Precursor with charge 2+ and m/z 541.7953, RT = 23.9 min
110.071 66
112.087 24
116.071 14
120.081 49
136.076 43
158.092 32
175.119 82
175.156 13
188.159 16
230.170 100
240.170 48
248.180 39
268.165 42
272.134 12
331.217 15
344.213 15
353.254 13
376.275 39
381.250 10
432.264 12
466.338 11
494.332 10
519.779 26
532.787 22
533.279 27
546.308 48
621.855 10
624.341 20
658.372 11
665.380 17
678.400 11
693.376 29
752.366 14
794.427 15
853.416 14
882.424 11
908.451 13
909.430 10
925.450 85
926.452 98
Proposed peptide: (+229.16)-TTNFTNR [almost certain]
Chemical formula: C43[13C]4H76N13[15N]O15
Calculated mass: 1081.5719 Da
Cleavages seen: 6 of 6
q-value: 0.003
Measured neutral mass: 1081.576 Da
Matched peaks:
175.119	y1 +R
752.366	y6
331.217	b1 +(+229.16)-T
432.264	b2 +T
546.308	b3 +N
693.376	b4 +F
794.427	b5 +T
158.092	y1-NH3
272.134	y2-NH3
665.380	a4
532.787	parent-H2O++
533.279	parent-NH3++
112.087	imm(R-NH3)
120.081	imm(F)
230.170	intact tag

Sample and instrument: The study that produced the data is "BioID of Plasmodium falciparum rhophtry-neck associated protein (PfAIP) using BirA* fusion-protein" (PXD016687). The specimen is from Plasmodium falciparum. The study characterises the rhoptry protein ARO and its interacting protein AIP in Plasmodium falciparum and their role in red blood cell invasion. Proximity biotinylation (DiQ-BioID) was used: parasites expressing PfAIP-2xFKBP-GFP and a mCherry-FRB-BirA* ligase were split into rapalog-treated and untreated cultures, biotinylated proteins were enriched and compared by TMT labelling. Schizont-stage infected erythrocytes purified, lysed; streptavidin pull-down of biotinylated proteins, on-bead trypsin digestion, TMT6plex labelling and pooling; nanoLC C18 (HSS T3), Q Exactive Plus, positive DDA. Experimental condition: material: schizont-infected erythrocytes; genotype: PfAIP-2xFKBP-GFP with mCherry-FRB-BirA* ligase; extract: streptavidin enrichment of biotinylated proteins; method: TMT labelling, nanoLC-MS/MS Q Exactive Plus, positive DDA; mixed samples: rapalog-treated and untreated. The proteins had been digested by trypsin.